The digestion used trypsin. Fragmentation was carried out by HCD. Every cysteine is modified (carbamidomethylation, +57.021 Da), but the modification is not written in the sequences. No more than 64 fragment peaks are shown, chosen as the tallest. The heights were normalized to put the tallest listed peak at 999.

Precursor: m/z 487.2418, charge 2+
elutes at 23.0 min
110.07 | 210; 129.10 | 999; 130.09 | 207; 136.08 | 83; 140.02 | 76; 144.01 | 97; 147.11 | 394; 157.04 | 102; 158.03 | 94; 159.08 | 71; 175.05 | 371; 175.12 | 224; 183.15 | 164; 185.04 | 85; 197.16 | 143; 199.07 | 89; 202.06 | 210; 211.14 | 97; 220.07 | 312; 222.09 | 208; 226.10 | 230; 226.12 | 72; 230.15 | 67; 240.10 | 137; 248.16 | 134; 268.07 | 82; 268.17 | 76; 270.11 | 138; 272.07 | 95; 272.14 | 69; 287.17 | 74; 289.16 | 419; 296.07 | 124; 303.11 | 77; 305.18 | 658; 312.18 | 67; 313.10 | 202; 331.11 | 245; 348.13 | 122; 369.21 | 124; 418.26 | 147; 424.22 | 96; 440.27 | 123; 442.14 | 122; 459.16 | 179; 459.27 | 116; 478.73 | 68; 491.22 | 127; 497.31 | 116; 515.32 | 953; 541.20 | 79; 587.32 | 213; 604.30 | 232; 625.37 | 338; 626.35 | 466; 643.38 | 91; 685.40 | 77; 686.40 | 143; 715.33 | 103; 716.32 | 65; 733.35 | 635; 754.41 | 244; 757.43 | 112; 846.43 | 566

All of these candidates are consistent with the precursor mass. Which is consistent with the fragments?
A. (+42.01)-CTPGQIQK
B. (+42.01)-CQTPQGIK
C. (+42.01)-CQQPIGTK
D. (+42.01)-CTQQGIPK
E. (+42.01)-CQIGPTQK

Pick C, (+42.01)-CQQPIGTK. Ion matches (b and y): 2 for A, 3 for B, 8 for C, 1 for D and 3 for E.

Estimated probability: 99%
Ion assignments: y1-18 129.10 | y1-17 130.09 | y1 147.11 | internal GT 159.08 | a1 175.05 | internal PI-28 183.15 | internal PI 211.14 | internal QP 226.12 | y2-18 230.15 | y2 248.16 | internal PIG 268.17 | y3-18 287.17 | a2 303.11 | y3 305.18 | b2-18 313.10 | b2 331.11 | internal PIGT 369.21 | y4 418.26 | b3-17 442.14 | b3 459.16 | p-17^2 478.73 | y5-18 497.31 | y5 515.32 | y6-18 625.37 | y6-17 626.35 | y6 643.38 | y7-17 754.41